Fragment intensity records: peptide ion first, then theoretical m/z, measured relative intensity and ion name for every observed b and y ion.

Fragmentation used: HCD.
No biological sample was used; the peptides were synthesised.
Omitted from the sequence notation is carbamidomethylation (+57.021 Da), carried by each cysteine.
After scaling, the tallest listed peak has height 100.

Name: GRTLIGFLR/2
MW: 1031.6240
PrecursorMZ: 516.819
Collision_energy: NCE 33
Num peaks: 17
175.119 100 y1
214.130 29 b2
271.176 27 b5²⁺
288.203 6 y2
315.178 8 b3
373.221 4 b7²⁺
428.262 7 b4
435.271 6 y3
488.309 6 y8²⁺
492.293 85 y4
541.346 21 b5
598.367 35 b6
605.377 72 y5
718.461 48 y6
745.436 92 b7
819.509 97 y7
858.520 48 b8

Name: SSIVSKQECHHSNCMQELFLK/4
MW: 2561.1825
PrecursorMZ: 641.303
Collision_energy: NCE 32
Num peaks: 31
147.113 93 y1
175.071 80 b2
260.197 83 y2
288.155 47 b3
387.224 18 b4
389.229 17 y6²⁺
407.265 60 y3
498.897 7 b13³⁺
520.349 61 y4
552.240 47 b14³⁺
647.304 19 b11²⁺
649.392 99 y5
696.985 30 y16³⁺
703.831 25 y11²⁺
725.996 89 y17³⁺
747.841 43 b13²⁺
759.019 100 y18³⁺
777.451 98 y6
796.713 56 y19³⁺
825.724 25 y20³⁺
827.857 61 b14²⁺
852.376 13 y13²⁺
893.377 19 b15²⁺
908.491 23 y7
916.897 13 y14²⁺
980.927 25 y15²⁺
1021.927 13 b17²⁺
1044.974 13 y16²⁺
1068.522 11 y8
1088.490 27 y17²⁺
1269.597 11 y10

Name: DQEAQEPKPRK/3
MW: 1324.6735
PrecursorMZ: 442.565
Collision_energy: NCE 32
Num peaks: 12
147.113 7 y1
244.093 36 b2
313.211 33 y5²⁺
377.732 6 y6²⁺
400.267 34 y3
441.761 18 y7²⁺
477.280 75 y8²⁺
528.362 8 y4
541.801 60 y9²⁺
625.414 100 y5
754.457 24 y6
882.516 5 y7

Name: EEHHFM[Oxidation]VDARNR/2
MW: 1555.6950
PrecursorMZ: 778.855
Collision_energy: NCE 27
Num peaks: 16
175.119 16 y1
289.162 7 y2
396.151 12 b3
516.300 100 y4
533.210 16 b4
581.283 13 y9²⁺
631.327 5 y5
649.812 77 y10²⁺
680.279 10 b5
691.799 3 b11²⁺
714.333 34 y11²⁺
730.395 8 y6
827.314 3 b6
877.431 3 y7
1041.409 42 b8
1382.591 8 b11

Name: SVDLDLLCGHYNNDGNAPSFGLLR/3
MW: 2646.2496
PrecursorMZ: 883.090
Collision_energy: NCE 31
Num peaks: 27
175.119 26 y1
187.108 34 b2
288.203 5 y2
302.135 53 b3
395.235 10 y7²⁺
401.287 4 y3
458.309 13 y4
530.246 9 b5
605.377 10 y5
643.330 8 b6
692.409 18 y6
789.462 100 y7
837.903 10 y15²⁺
860.499 21 y8
946.429 15 y17²⁺
974.542 6 y9
1002.971 17 y18²⁺
1031.563 31 y10
1059.513 11 y19²⁺
1117.026 12 y20²⁺
1146.590 32 y11
1173.568 9 y21²⁺
1231.082 14 y22²⁺
1260.633 9 y12
1280.616 4 y23²⁺
1374.676 15 y13
1537.739 11 y14

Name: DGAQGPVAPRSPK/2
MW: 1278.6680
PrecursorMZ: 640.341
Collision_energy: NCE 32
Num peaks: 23
147.113 2 y1
173.056 23 b2
244.093 30 b3
244.166 7 y2
328.198 1 y6²⁺
331.198 4 y3
372.151 8 b4
426.259 12 y8²⁺
429.173 11 b5
454.769 18 y9²⁺
487.299 3 y4
518.799 15 y10²⁺
526.226 1 b6
554.317 7 y11²⁺
582.828 20 y12²⁺
584.352 64 y5
625.294 3 b7
655.389 39 y6
696.331 4 b8
754.457 8 y7
851.510 68 y8
908.531 100 y9
949.485 3 b10

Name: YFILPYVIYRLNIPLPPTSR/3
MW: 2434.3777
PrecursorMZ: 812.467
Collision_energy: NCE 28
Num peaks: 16
175.119 1 y1
279.156 3 y5²⁺
311.139 39 b2
384.224 2 y7²⁺
424.223 35 b3
537.307 4 b4
557.304 3 y5
634.360 2 b5
670.388 1 y6
713.912 3 y12²⁺
767.441 11 y7
819.988 4 y14²⁺
901.520 5 y15²⁺
950.046 100 y16²⁺
1006.588 19 y17²⁺
1063.130 19 y18²⁺

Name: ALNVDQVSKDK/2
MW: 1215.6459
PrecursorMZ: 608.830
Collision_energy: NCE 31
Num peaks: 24
147.113 10 y1
185.128 48 b2
262.140 20 y2
299.171 67 b3
352.701 1 y6²⁺
390.235 12 y3
398.240 10 b4
410.214 3 y7²⁺
459.748 7 y8²⁺
477.267 38 y4
478.264 6 b9²⁺
513.267 6 b5
516.770 65 y9²⁺
573.312 27 y10²⁺
576.335 20 y5
641.325 4 b6
704.394 24 y6
740.394 4 b7
819.421 100 y7
827.426 1 b8
918.489 44 y8
1032.532 70 y9
1070.548 6 b10
1145.616 1 y10

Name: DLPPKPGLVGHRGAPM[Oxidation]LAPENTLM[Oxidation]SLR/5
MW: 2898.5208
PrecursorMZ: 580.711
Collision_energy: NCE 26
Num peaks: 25
175.119 5 y1
229.118 23 b2
261.639 4 y4²⁺
288.203 2 y2
318.181 12 y5²⁺
326.171 1 b3
368.705 7 y6²⁺
375.235 21 y3
425.726 2 y7²⁺
459.276 6 b9²⁺
522.270 100 y4
538.774 17 y9²⁺
547.296 12 b16³⁺
584.991 17 b17³⁺
608.670 22 b18³⁺
635.354 23 y5
684.035 10 b20³⁺
722.049 12 b21³⁺
736.402 7 y6
755.732 13 b22³⁺
820.440 5 b16²⁺
850.445 4 y7
876.983 4 b17²⁺
912.501 27 b18²⁺
1076.541 10 y9

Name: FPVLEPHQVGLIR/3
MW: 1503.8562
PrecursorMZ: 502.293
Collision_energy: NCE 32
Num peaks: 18
175.119 8 y1
245.128 14 b2
288.203 2 y2
344.197 5 b3
411.751 36 y7²⁺
458.309 25 y4
460.277 100 y8²⁺
524.799 5 y9²⁺
557.377 33 y5
581.341 31 y10²⁺
586.324 5 b5
630.875 31 y11²⁺
679.401 14 y12²⁺
685.436 36 y6
822.494 7 y7
919.547 41 y8
1048.590 6 y9
1161.674 5 y10

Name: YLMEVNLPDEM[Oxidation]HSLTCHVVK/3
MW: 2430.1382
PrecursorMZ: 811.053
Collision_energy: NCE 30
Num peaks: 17
147.113 19 y1
246.181 12 y2
277.155 79 b2
408.195 13 b3
482.309 8 y4
537.238 16 b4
636.306 14 b5
743.387 11 y6
784.863 100 y13²⁺
841.405 23 y14²⁺
898.427 37 y15²⁺
943.503 16 y8
947.961 39 y16²⁺
1012.482 27 y17²⁺
1078.003 32 y18²⁺
1080.562 19 y9
1568.720 15 y13

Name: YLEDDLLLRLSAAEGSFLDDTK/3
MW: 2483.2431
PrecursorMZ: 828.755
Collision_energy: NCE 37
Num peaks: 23
147.113 32 y1
248.160 100 y2
277.155 45 b2
363.187 35 y3
406.197 3 b3
478.214 36 y4
521.224 3 b4
591.298 28 y5
738.367 12 y6
755.381 3 y14²⁺
811.923 6 y15²⁺
825.399 8 y7
868.465 9 y16²⁺
882.420 18 y8
925.007 11 y17²⁺
982.520 11 y18²⁺
1011.463 10 y9
1040.034 8 y19²⁺
1104.555 21 y20²⁺
1131.604 3 b9
1153.537 5 y11
1161.097 7 y21²⁺
1240.569 4 y12

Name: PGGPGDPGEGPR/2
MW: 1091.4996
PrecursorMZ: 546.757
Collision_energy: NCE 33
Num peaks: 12
155.081 26 b2
175.119 11 y1
212.103 26 b3
329.193 14 y3
441.209 20 y9²⁺
469.720 13 y10²⁺
481.204 35 b6
612.310 100 y6
784.358 10 y8
881.411 12 y9
938.433 15 y10
995.454 31 y11